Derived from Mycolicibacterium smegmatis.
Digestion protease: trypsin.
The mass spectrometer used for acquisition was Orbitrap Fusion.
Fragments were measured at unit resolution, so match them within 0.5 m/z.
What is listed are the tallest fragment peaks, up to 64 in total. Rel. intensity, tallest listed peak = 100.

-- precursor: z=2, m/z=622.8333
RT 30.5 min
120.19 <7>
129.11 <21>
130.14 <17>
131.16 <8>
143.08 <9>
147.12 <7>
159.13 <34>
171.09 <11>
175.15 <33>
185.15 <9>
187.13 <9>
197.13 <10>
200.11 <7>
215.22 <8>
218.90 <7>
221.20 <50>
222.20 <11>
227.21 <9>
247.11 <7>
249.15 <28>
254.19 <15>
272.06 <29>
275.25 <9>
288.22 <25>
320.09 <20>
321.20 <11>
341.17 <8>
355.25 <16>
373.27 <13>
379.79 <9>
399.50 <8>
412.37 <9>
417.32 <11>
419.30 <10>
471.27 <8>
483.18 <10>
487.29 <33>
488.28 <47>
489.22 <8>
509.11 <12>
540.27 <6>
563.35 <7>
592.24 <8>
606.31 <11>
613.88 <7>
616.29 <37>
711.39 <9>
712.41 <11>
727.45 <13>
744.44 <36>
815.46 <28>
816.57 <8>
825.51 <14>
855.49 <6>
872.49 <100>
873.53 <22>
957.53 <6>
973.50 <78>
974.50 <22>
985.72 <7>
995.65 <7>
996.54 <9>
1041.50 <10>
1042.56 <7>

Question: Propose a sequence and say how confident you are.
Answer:
  TGLTGAQQAEIR (very high, 99%)

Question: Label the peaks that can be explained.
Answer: 159.13: b2 | 175.15: y1 | 254.19: b3-H2O | 272.06: b3 | 288.22: y2 | 355.25: b4-H2O | 373.27: b4 | 417.32: y3 | 471.27: y4-NH3 | 483.18: b6-H2O | 487.29: y9++ | 488.28: y4 | 489.22: y4 13C | 563.35: y11-H2O++ | 613.88: prec-H2O++ | 616.29: y5 | 744.44: y6 | 815.46: y7 | 816.57: y7 13C | 855.49: y8-NH3 | 872.49: y8 | 873.53: y8 13C | 957.53: b10 | 973.50: y9 | 974.50: y9 13C

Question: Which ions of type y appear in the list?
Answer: y1, y2, y3, y4, y5, y6, y7, y8 and y9.

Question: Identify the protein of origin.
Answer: Mycothiol acetyltransferase (mshD, A4ZHT6), residues 8 to 19.

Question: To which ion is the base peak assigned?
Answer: The peak at m/z 872.49 is assigned to y8, which represents the last 8 residues (GAQQAEIR), charge 1+.